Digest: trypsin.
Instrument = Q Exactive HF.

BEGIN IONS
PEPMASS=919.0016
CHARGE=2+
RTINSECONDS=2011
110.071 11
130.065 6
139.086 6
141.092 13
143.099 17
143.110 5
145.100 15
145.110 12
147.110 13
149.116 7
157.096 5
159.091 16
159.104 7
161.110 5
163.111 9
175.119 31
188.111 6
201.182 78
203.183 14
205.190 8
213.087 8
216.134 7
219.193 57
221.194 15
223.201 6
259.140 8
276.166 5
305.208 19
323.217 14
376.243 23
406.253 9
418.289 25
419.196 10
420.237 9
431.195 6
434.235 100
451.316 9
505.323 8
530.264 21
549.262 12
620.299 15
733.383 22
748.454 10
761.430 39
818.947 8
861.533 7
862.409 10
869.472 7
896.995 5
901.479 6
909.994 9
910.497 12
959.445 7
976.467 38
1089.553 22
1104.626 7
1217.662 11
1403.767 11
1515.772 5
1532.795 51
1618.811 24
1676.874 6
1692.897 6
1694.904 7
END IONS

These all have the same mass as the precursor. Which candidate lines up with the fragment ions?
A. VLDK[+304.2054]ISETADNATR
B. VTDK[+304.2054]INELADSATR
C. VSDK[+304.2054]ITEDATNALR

Candidate B. The b and y ions that match come to 3 for A, 15 for B and 2 for C.

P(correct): 0.99
Peak labels: 175.119 y1, 276.166 y2, 434.235 y4, 549.262 y5, 620.299 y6, 733.383 y7, 976.467 y9, 1089.553 y10, 761.430 y11++, 818.947 y12++, 869.472 y13++, 748.454 b4, 861.533 b5, 1104.626 b7, 1403.767 b10, 259.140 y2-NH3, 959.445 y9-NH3, 909.994 precursor-H2O++, 910.497 precursor-H2O++ iso1